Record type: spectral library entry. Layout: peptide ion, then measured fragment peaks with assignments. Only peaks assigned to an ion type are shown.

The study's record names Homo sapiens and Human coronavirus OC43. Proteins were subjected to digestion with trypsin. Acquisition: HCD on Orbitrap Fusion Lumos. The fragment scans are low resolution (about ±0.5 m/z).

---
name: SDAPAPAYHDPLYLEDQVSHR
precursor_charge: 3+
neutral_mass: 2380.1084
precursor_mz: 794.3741
mass_to_charge: [175.12, 203.09, 274.15, 371.05, 399.28, 498.26, 626.37, 647.76, 703.48, 741.41, 742.28, 870.41, 871.28, 983.34, 1054.92, 1146.71, 1356.71, 1471.65, 1472.63]
h: [0.289, 0.661, 0.359, 0.269, 0.402, 0.199, 0.489, 1.000, 0.391, 0.471, 0.224, 0.579, 0.267, 0.593, 0.934, 0.310, 0.425, 0.215, 0.234]
label: ["y(1)", "b(2)", "b(3)", "b(4) or y(6)^2", "y(3)", "y(4)", "y(5)", "y(16)^3", "y(18)^3", "y(6)", "y(6) 13C", "y(7)", "y(7) 13C", "y(8) or b(18)-H2O^2", "y(18)^2", "y(9)", "y(11)", "y(12)", "y(12) 13C"]
Reliability: 0.99